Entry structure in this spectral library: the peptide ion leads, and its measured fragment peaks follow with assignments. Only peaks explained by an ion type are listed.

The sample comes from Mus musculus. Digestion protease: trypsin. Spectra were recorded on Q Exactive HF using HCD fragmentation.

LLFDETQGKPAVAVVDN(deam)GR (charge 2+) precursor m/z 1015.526
1798.8971 / 53 (b17)
1683.8889 / 24 (b16)
1412.7368 / 97 (y14)
1311.6951 / 91 (y13)
1294.6753 / 55 (y13-NH3)
1183.6432 / 254 (y12)
1126.6107 / 69 (y11)
1032.5244 / 33 (b9)
1006.5127 / 23 (precursor-H2O 2+)
998.5212 / 1000 (y10)
904.4288 / 55 (b8)
902.4406 / 85 (y17 2+)
901.4647 / 26 (y9)
830.4258 / 78 (y8)
829.3978 / 67 (b7-H2O)
771.3915 / 30 (y15 2+)
731.3692 / 162 (y7)
719.3527 / 23 (b6)
706.8659 / 52 (y14 2+)
701.3362 / 40 (b6-H2O)
660.3253 / 67 (y6)
618.3105 / 52 (b5)
561.2626 / 123 (y5)
489.2670 / 58 (b4)
462.1913 / 78 (y4)
392.1432 / 91 (internal FDE)
347.1654 / 491 (y3)
346.1220 / 49 (internal DET)
329.1533 / 60 (y3-H2O)
314.1787 / 26 (internal QGK)
263.1016 / 66 (internal FD)
245.0754 / 56 (internal DE)
232.1393 / 949 (y2)
230.1122 / 74 (internal TQ)
227.1742 / 190 (b2)
212.1014 / 57 (internal TQ-H2O)
199.1799 / 128 (a2)
186.1228 / 24 (internal GK)
175.1182 / 279 (y1)
158.0912 / 25 (y1-NH3)
120.0804 / 105 (imm(F))
Assignment confidence: high, 99%

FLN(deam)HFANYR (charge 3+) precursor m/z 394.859
807.3898 / 23 (y6)
670.3269 / 285 (y5)
523.2603 / 206 (y4)
461.7088 / 23 (y7 2+)
452.2250 / 56 (y3)
435.1933 / 11 (y3-NH3)
404.1965 / 65 (y6 2+)
400.1595 / 14 (internal N(deam)HF)
366.1737 / 50 (b6 2+)
338.1791 / 37 (y2)
321.1538 / 30 (y2-NH3)
285.1326 / 35 (internal HF)
257.1382 / 34 (internal HF-CO)
253.0918 / 155 (internal N(deam)H)
233.1640 / 58 (a2)
229.1167 / 77 (internal LN(deam))
225.0976 / 77 (internal N(deam)H-CO)
201.1222 / 72 (internal LN(deam)-CO)
175.1182 / 151 (y1)
158.0913 / 39 (y1-NH3)
136.0752 / 119 (imm(Y))
120.0805 / 1000 (imm(F))
Assignment confidence: high, 99%

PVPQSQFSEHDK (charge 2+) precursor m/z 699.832
1202.5425 / 449 (y10)
1105.4940 / 85 (y9)
977.4304 / 524 (y8)
762.3433 / 141 (y6)
615.2780 / 160 (y5)
601.7745 / 394 (y10 2+)
441.2081 / 55 (internal PQSQ)
399.2001 / 170 (y3)
313.1496 / 93 (internal PQS)
262.1383 / 73 (y2)
226.1172 / 520 (internal PQ)
198.1237 / 81 (internal PQ-CO)
197.1286 / 231 (b2)
169.1329 / 1000 (a2)
147.1121 / 290 (y1)
130.0864 / 181 (y1-NH3)
129.1019 / 693 (y1-H2O)
Assignment confidence: high, 99%

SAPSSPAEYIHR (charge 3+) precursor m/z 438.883
1059.5094 / 181 (y9)
972.4827 / 86 (y8)
885.4525 / 444 (y7)
788.3980 / 280 (y6)
717.3660 / 335 (y5)
588.3204 / 429 (y4)
569.2551 / 85 (internal PSSPAE)
443.2301 / 257 (y7 2+)
425.2596 / 404 (y3)
312.1778 / 434 (y2)
298.1382 / 179 (internal PAE)
295.1496 / 90 (y2-NH3)
272.1220 / 137 (internal PSS)
254.1128 / 284 (internal PSS-H2O)
238.1174 / 102 (b3-H2O)
175.1182 / 822 (y1)
159.0755 / 307 (b2)
158.0914 / 85 (y1-NH3)
136.0751 / 737 (imm(Y))
131.0809 / 1000 (a2)
Assignment confidence: high, 99%